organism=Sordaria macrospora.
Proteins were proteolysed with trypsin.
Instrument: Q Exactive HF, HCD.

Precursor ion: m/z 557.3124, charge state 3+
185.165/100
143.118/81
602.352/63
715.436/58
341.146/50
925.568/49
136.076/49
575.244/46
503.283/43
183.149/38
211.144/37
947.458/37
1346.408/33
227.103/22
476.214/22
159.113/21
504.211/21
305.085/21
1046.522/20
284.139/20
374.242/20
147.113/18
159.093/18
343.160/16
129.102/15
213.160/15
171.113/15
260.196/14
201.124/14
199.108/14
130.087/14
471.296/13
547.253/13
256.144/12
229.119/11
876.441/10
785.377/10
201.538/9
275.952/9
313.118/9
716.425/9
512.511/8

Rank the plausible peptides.
GLPENYAPLLVENIK
Confidence: high
Other contenders: none found

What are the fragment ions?
129.102 (y1-H2O), 130.087 (y1-NH3), 136.076 (imm. Y), 143.118 (a2), 147.113 (y1), 171.113 (b2), 260.196 (y2), 341.146 (int(PEN)), 343.160 (int(VEN)), 374.242 (y3), 503.283 (y4), 504.211 (int(PENY)), 575.244 (int(PENYA)), 602.352 (y5), 715.436 (y6), 925.568 (y8)

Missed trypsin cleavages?
No.